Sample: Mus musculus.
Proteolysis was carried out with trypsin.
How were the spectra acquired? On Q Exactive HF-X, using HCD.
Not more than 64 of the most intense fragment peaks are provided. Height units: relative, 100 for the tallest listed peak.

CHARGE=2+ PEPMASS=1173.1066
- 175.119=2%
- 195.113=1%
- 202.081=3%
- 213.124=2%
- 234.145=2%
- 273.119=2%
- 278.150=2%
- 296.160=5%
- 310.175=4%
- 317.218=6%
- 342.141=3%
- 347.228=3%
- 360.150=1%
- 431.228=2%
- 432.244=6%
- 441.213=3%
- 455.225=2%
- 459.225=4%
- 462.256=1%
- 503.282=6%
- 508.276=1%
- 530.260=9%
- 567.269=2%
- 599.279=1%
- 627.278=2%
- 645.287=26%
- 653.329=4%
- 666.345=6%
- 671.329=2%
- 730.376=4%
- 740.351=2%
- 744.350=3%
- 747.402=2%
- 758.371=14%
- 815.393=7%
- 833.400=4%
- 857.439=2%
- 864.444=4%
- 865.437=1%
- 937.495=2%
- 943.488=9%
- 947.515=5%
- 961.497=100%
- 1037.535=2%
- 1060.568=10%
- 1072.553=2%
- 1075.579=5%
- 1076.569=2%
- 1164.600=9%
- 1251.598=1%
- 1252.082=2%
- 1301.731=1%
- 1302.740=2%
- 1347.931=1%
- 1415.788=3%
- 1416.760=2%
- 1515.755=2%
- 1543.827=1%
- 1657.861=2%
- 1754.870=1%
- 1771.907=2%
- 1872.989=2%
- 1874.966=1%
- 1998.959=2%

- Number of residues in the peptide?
  21 residues.

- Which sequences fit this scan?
  SNASLTNNQNLIQSLREDLSK
Estimated confidence: secure
Could also be: -

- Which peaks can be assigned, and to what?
  202.081 (b2); 234.145 (y2); 273.119 (b3); 342.141 (b4-H2O); 347.228 (y3); 360.150 (b4); 455.225 (b5-H2O); 462.256 (y4); 730.376 (y6-NH3); 747.402 (y6); 947.515 (y8); 1072.553 (y19++); 1075.579 (y9); 1164.600 (precursor-NH3++); 1301.731 (y11); 1302.740 (y11 iso1); 1415.788 (y12); 1543.827 (y13); 1657.861 (y14); 1754.870 (y15-NH3); 1771.907 (y15); 1872.989 (y16); 1998.959 (b18)

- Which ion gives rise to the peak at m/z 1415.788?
  m/z 1415.788 is identified as y12, representing the last 12 residues (NLIQSLREDLSK), charge 1+.